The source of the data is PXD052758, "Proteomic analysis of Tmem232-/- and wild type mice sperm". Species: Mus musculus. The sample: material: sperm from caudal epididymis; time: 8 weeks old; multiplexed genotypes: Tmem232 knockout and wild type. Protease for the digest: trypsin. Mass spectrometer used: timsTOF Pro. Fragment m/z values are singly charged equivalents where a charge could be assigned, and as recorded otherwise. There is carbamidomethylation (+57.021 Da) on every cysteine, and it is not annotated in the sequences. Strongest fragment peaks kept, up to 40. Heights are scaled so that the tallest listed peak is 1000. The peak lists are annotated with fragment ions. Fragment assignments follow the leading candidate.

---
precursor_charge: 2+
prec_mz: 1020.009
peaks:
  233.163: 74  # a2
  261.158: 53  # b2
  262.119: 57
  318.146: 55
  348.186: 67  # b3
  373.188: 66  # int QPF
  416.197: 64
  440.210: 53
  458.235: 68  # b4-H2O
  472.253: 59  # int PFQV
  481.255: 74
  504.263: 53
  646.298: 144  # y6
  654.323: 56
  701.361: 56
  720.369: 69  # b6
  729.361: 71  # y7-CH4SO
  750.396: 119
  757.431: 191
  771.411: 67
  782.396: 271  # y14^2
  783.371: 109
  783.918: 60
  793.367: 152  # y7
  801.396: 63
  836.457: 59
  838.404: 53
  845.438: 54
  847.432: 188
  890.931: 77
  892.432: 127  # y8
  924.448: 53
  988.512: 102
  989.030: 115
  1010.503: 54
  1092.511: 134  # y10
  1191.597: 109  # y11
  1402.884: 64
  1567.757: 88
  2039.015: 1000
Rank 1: FLSQPFQVAEVFTGHM[Oxidation]GK
Match confidence: 0.99
Mods: oxidation on M16
Monoisotopic mass: 2037.9982 Da
Bonds covered: 9 of 17
Source protein: ATP synthase F(1) complex catalytic subunit beta, mitochondrial (Atp5f1b, P56480)
Location: 463-480
Protein's organism: Mus musculus
Precursor neutral mass: 2038.003 Da